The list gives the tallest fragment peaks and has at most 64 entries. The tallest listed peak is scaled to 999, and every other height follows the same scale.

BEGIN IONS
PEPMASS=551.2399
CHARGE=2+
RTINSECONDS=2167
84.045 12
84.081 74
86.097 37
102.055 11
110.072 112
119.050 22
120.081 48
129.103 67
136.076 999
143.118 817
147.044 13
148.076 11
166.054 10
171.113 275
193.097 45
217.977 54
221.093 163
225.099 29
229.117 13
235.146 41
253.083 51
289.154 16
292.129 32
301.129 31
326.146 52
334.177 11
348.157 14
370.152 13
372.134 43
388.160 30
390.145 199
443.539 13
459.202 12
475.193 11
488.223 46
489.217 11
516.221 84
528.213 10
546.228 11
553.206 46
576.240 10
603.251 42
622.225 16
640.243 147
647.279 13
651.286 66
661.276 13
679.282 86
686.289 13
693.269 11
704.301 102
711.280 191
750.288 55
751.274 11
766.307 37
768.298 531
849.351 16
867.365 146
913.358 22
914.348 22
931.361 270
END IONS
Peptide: AVYGASYHSM(+15.99) [99%]
Chemical formula: C48H68N12O16S; Calculated monoisotopic mass: 1100.4597 Da; Error: +5.0 ppm; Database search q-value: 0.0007; Protein match: Transmembrane protein 208 (TMEM208, Q9BTX3); Precursor neutral mass: 1100.465 Da
Fragment annotation: {"166.054": "y1", "253.083": "y2", "390.145": "y3", "553.206": "y4", "640.243": "y5", "711.280": "y6", "768.298": "y7", "931.361": "y8", "171.113": "b2", "334.177": "b3", "102.055": "y1-CH4SO", "326.146": "y3-CH4SO", "372.134": "y3-H2O", "576.240": "y5-CH4SO", "622.225": "y5-H2O", "647.279": "y6-CH4SO", "693.269": "y6-H2O", "704.301": "y7-CH4SO", "750.288": "y7-H2O", "867.365": "y8-CH4SO", "913.358": "y8-H2O", "143.118": "a2", "193.097": "internal YG-CO", "221.093": "internal YG", "225.099": "internal HS", "292.129": "internal YGA", "301.129": "internal YH", "370.152": "internal SYH-H2O", "388.160": "internal SYH", "459.202": "internal ASYH", "475.193": "internal SYHS", "110.072": "immonium H", "136.076": "immonium Y"}

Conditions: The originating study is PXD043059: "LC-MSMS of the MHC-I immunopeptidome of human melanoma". Derived from Homo sapiens. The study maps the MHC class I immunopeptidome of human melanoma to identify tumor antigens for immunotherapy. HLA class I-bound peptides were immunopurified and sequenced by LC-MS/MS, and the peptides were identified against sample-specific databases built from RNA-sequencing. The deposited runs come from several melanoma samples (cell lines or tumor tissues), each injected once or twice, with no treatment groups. Experimental condition: extract: MHC class I immunoprecipitated peptides. The peptides were measured without protease digestion. Instrument = orbitrap.